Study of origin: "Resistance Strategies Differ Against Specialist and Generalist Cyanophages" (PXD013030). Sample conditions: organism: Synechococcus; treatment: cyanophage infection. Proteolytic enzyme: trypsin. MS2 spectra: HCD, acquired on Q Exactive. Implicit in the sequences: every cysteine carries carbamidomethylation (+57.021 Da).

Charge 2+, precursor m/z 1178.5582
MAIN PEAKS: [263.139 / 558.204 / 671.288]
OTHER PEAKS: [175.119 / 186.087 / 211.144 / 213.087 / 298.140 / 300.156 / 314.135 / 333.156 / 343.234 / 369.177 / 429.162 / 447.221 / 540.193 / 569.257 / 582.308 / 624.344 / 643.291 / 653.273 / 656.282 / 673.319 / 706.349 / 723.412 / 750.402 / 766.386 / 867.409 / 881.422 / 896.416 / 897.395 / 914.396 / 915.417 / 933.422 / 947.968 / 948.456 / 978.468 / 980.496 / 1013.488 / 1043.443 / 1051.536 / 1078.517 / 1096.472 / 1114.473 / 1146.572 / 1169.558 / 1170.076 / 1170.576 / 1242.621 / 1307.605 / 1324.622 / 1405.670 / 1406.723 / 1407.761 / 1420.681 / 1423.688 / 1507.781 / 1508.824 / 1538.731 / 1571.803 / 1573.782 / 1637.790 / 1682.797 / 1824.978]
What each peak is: 263.139 y2; 298.140 b3; 314.135 internal PDT; 369.177 internal PEAA; 429.162 internal PDTD; 558.204 internal PDTDE; 569.257 b6; 656.282 b7; 671.288 internal PDTDEI; 915.417 y8-18; 933.422 y8; 1043.443 b10; 1096.472 b11-18; 1114.473 b11; 1169.558 parent-18^2+; 1242.621 y11; 1307.605 b13-17; 1324.622 b13; 1405.670 b14-18; 1423.688 b14; 1682.797 y15-18
Peptide candidates:
1) AEPEAASW[+15.9949]NAAPLVPDTDEIPF | 0.40
Precursor neutral mass: 2355.102 Da